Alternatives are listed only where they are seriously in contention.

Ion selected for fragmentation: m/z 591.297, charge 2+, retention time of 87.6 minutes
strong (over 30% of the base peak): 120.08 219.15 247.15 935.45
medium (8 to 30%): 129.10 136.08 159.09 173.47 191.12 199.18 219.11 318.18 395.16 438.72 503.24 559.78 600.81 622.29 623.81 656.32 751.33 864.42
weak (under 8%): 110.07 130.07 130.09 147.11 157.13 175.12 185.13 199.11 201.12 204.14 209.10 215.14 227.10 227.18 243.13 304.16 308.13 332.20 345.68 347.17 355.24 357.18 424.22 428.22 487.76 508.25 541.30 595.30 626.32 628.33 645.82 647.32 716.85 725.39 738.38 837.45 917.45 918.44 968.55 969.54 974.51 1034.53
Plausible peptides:
#1 FVALENISC(cm)K, 0.99
Modified residues: carboxymethylation on C9; Chemical formula: C52H84N12O17S; Calculated mass: 1180.5798 Da; Intensity explained: 60%; Bonds covered: 9 of 9; From protein: Nuclear protein localization protein 4 homolog (NPLOC4, Q8TAT6); Organism: Homo sapiens; Order not fixed by the main ion series: none
Fragment ions: 935.45: y8, 219.15: a2, 120.08: immonium F, 247.15: b2, 751.33: y6, 864.42: y7, 395.16: y3, 129.10: y1-H2O, 318.18: b3, 622.29: y5, 157.13: int. AL-CO, 147.11: y1, 428.22: int. ALEN, 508.25: y4, 1034.53: y9, 308.13: y2, 918.44: y8-NH3, 185.13: int. AL, 201.12: int. IS, 130.09: y1-NH3, 357.18: int. LEN, 243.13: int. LE, 215.14: int. LE-CO, 917.45: y8-H2O
Further peaks fit a co-eluting peptide: AFLIEPEHVNTVGYGK, charge 3, m/z 591.98; its peaks: 204.14: y2, 219.11: b2, 332.20: b3, 424.22: y4, 738.38: y7, 837.45: y8, 974.51: y9

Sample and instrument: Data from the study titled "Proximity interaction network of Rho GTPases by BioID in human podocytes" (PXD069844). The sample derives from Homo sapiens. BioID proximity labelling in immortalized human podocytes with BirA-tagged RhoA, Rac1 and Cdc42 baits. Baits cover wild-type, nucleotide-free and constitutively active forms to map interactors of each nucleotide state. The sample: material: immortalized podocytes, streptavidin pulldown; treatment: BioID bait Cdc42; genotype: wild type. Peptides were generated by digestion with trypsin. Acquired on Orbitrap Fusion.